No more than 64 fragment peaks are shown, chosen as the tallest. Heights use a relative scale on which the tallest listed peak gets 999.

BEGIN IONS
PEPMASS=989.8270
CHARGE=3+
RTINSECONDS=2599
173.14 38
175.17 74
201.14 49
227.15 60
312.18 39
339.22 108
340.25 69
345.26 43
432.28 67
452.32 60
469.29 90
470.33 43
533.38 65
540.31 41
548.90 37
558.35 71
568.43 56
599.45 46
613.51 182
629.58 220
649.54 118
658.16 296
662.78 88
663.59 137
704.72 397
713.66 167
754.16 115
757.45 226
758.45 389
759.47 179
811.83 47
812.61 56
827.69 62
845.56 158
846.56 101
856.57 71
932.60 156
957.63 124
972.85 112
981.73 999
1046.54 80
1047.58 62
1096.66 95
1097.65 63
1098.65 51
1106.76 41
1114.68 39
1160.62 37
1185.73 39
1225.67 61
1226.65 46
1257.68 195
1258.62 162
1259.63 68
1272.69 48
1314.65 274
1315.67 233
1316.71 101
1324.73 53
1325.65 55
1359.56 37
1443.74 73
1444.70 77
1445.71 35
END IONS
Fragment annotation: y1 = 175.17; y3 = 345.26; y3²⁺ = 173.14; y4 = 432.28; y5 = 533.38; y7 = 758.45; y8 = 845.56; y9 = 932.60; y10 = 1046.54; y11 = 1160.62; y12 = 1257.68; y12²⁺ = 629.58; y13 = 1314.65; y13²⁺ = 658.16; y14 = 1443.74; b8 = 757.45; b11 = 1096.66; b11²⁺ = 548.90; b12 = 1225.67; b12²⁺ = 613.51; b13 = 1324.73; b13²⁺ = 662.78; b14²⁺ = 713.66; b14-H2O²⁺ = 704.72; b15-H2O²⁺ = 754.16; y7 isotope = 759.47; y8 isotope = 846.56; y10 isotope = 1047.58; b11 isotope = 1097.65; b12 isotope = 1226.65; y12 isotope = 1258.62; y13 isotope = 1315.67; b13 isotope = 1325.65; y14 isotope = 1444.70
Call: SPGSNSKVPEIEVTVEGPNNSSPQTSAVR (confidence 0.99)
Chemical formula: C123H203N37O48; Monoisotopic mass: 2966.4581 Da; Mass error: +0.4 ppm; Intensity explained: 61%; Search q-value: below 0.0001; Neutral mass: 2966.459 Da; Residues whose order the peaks leave open: S1-V8, P9-I11, P23-Q24, A27-V28

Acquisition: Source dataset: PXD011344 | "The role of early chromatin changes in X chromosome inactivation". The sample originates from Mus musculus. Proteolysis: trypsin. Measured on Orbitrap Fusion (HCD). The fragment scans are low resolution (about ±0.5 m/z).